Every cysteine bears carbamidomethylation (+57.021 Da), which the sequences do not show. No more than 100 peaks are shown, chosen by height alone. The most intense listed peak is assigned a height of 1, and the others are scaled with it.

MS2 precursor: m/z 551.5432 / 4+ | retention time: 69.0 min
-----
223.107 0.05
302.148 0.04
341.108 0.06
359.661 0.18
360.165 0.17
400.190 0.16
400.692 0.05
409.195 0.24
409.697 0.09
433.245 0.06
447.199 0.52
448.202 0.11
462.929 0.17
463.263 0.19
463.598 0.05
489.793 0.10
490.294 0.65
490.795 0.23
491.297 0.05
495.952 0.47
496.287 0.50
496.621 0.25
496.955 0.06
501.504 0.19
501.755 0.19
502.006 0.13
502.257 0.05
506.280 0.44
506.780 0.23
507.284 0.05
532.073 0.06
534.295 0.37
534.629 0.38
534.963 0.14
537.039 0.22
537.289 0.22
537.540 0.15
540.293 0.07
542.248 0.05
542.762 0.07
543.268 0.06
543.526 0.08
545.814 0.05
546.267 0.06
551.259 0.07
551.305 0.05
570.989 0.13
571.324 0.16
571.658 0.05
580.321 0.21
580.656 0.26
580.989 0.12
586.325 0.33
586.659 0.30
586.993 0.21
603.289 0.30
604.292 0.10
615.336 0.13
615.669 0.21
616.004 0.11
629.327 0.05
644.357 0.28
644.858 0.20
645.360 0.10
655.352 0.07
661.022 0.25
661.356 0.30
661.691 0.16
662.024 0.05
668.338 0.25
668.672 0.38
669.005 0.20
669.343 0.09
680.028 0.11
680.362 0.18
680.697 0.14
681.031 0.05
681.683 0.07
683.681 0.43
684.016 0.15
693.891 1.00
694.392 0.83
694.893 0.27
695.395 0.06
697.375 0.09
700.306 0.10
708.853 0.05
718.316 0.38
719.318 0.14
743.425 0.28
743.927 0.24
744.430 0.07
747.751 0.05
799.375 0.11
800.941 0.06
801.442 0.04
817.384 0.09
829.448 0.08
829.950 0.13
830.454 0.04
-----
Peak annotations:
223.107	y2
447.199	y4
546.267	y5
603.289	y6
302.148	y6 2+
718.316	y7
359.661	y7 2+
817.384	y8
409.195	y8 2+
644.357	b11 2+
693.891	b12 2+
462.929	b12 3+
743.425	b13 2+
495.952	b13 3+
800.941	b14 2+
534.295	b14 3+
829.448	b15 2+
586.325	b16 3+
615.336	b17 3+
661.022	b18 3+
680.028	b19 3+
700.306	y7-H2O
799.375	y8-H2O
400.190	y8-H2O 2+
400.692	y8-H2O 2+ iso1
409.697	y8 2+ iso1
448.202	y4 iso1
463.263	b12 3+ iso1
463.598	b12 3+ iso2
496.287	b13 3+ iso1
496.621	b13 3+ iso2
496.955	b13 3+ iso3
534.629	b14 3+ iso1
534.963	b14 3+ iso2
586.659	b16 3+ iso1
586.993	b16 3+ iso2
604.292	y6 iso1
615.669	b17 3+ iso1
616.004	b17 3+ iso2
644.858	b11 2+ iso1
645.360	b11 2+ iso2
661.356	b18 3+ iso1
661.691	b18 3+ iso2
662.024	b18 3+ iso3
680.362	b19 3+ iso1
680.697	b19 3+ iso2
681.031	b19 3+ iso3
694.392	b12 2+ iso1
694.893	b12 2+ iso2
695.395	b12 2+ iso3
719.318	y7 iso1
743.927	b13 2+ iso1
744.430	b13 2+ iso2
801.442	b14 2+ iso1
829.950	b15 2+ iso1
830.454	b15 2+ iso2
Putative peptide: KYLRDIQAEGLVVDGVSHGF - almost certain
Elemental formula: C99H155N27O30
Bond coverage: 9 of 19
Precursor neutral mass: 2202.144 Da
Order not shown by the fragments: K1-L11

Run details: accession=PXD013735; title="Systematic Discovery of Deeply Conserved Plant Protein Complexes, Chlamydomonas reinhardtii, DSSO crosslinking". Source organism: Chlamydomonas reinhardtii. Co-fractionation and crosslinking mass spectrometry to discover conserved protein complexes in Chlamydomonas reinhardtii. A native cell extract was separated by size exclusion chromatography. Each fraction was crosslinked with DSSO and digested with trypsin or chymotrypsin, and each digest was run twice. Sample details: run type: fraction series; strain: UTEX 90; material: whole-cell native extract; treatment: DSSO crosslinking (0.5 mM, 1 hour); extract: size exclusion chromatography fraction of native extract; fraction: SEC fraction 15. Proteins were subjected to digestion with chymotrypsin. Which instrument and fragmentation? Orbitrap Fusion Lumos and CID.